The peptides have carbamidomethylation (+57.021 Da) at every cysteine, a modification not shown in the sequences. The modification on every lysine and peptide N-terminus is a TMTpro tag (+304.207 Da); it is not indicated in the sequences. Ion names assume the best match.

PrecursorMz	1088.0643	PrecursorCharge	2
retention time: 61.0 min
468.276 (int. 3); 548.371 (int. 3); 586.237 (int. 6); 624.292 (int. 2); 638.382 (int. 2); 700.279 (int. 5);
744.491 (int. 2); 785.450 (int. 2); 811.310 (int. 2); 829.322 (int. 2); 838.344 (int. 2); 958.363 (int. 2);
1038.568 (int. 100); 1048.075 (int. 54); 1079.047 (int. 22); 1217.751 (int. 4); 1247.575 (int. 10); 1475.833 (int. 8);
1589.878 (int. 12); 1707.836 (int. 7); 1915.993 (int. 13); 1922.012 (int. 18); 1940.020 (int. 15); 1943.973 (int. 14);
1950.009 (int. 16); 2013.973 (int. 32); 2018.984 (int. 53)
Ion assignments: 586.237 -> y(4) | 700.279 -> y(5) | 829.322 -> y(6) | 958.363 -> y(7) | 1707.836 -> y(11) | 468.276 -> b(1) | 638.382 -> b(3) | 785.450 -> b(4) | 1217.751 -> b(5) | 1475.833 -> b(7) | 1589.878 -> b(8) | 811.310 -> y(6)-H2O | 1079.047 -> precursor-H2O++
ID: YGLFKEENPY[Phospho]AR [secure, 99%]
Calculated monoisotopic mass: 2174.1059 Da; Precursor error: +3.8 ppm; Explained intensity: 19%; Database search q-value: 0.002; Protein: Pituitary tumor-transforming gene 1 protein-interacting protein (PTTG1IP, P53801); Species: Homo sapiens

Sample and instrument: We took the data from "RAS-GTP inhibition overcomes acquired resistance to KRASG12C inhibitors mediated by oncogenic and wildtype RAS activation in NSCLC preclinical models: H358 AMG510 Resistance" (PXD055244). In terms of species, the sample is from Homo sapiens. The study examines how non-small cell lung cancer cells acquire resistance to the KRAS G12C inhibitor AMG510 (sotorasib). Parental and AMG510-resistant H358 cells, each untreated or treated with AMG510 in triplicate, were multiplexed with TMT. They were profiled for protein expression, global phosphorylation (IMAC) and tyrosine phosphorylation. Urea lysis, reduction/alkylation, trypsin digestion, TMTpro labelling; pTyr immunoprecipitation or high-pH reversed-phase fractionation with IMAC phosphopeptide enrichment; nanoLC-MS/MS on a Q Exactive HF-X, top-20 DDA. Sample conditions: strain: NCI-H358; material: cells; mixed: parental and AMG510-resistant cells, untreated or AMG510-treated, 3 replicates each. Proteolysis was carried out with trypsin.